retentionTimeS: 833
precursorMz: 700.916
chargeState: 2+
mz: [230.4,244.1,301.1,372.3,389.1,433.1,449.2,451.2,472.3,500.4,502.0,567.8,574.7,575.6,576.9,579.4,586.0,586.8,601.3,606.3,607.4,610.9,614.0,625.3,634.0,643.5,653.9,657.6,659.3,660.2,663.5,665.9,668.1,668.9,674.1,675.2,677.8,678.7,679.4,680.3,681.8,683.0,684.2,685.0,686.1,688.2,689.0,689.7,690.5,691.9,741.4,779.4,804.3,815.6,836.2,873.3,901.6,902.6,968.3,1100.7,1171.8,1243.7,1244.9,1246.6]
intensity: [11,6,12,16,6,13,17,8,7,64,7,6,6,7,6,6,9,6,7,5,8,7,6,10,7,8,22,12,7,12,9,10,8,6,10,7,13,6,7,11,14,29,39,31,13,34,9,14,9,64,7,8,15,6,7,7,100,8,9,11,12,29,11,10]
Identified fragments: 301.1 (b1) | 372.3 (b2) | 433.1 (y2) | 451.2 (y7 2+) | 472.3 (a3) | 500.4 (b3) | 579.4 (b4-H2O) | 643.5 (y4-NH3) | 660.2 (y4) | 691.9 (parent-H2O 2+) | 741.4 (b6) | 804.3 (y6) | 901.6 (y7) | 902.6 (y7 M+1) | 968.3 (b8) | 1100.7 (y9)
Rank 1: (tmt)-AAQPGSGK(ac)GK(tmt)
Conf.: confident, 98%
Modifications: a TMT 6/10/11-plex tag on the N-terminus, acetylation on K8 and a TMT 6/10/11-plex tag on K10 | Molecular formula: C55[13C]8H107N15[15N]2O18 | Bond coverage: 6 of 9 | Observed mass: 1399.817 Da

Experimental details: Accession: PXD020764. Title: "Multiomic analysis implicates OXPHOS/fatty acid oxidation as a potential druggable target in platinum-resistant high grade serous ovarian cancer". The sample was taken from Homo sapiens. Enzymatic digestion was performed using trypsin. Measured on Orbitrap Fusion (CID). Fragments were measured at unit resolution, so match them within 0.5 m/z.